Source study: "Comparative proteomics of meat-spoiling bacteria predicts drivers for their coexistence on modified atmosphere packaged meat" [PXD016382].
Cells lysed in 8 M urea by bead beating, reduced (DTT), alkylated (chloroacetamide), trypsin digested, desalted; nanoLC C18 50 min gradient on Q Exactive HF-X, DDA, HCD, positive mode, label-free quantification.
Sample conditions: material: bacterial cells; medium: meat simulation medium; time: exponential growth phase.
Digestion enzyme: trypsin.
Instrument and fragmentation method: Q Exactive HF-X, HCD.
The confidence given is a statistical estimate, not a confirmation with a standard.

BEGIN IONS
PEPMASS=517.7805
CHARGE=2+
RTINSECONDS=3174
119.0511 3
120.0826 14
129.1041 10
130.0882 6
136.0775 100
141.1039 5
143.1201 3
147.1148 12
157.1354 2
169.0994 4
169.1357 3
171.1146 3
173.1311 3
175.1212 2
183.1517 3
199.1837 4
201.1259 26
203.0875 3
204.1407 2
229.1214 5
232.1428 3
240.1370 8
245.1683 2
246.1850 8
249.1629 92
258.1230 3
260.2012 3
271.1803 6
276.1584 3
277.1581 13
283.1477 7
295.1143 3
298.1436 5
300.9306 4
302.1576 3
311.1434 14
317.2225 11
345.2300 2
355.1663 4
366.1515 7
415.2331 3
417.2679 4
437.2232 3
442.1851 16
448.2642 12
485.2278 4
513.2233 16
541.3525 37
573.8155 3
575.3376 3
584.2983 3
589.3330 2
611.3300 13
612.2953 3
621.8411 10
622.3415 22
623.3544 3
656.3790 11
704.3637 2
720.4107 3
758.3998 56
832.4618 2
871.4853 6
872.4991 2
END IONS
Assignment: YIFYMAVK
Probability correct: 99%
Elemental formula: C52H75N9O11S
Calculated monoisotopic mass: 1033.5307 Da
Backbone bonds with an ion: 7 of 7
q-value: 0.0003
Observed mass: 1033.546 Da
Fragment ions:
Y immonium 136.0775
a2 249.1629
y6 758.3998
internal FYMA 513.2233
internal FYM 442.1851
internal FY 311.1434
F immonium 120.0826
b2 277.1581
y5 611.3300
y1 147.1148
y4 448.2642
y3 317.2225
y1-H2O 129.1041
y2 246.1850
internal YMA 366.1515
internal FY-CO 283.1477
y7 871.4853
y1-NH3 130.0882
internal MA 203.0875
internal AV 171.1146
internal MAV 302.1576
internal AV-CO 143.1201
internal YM 295.1143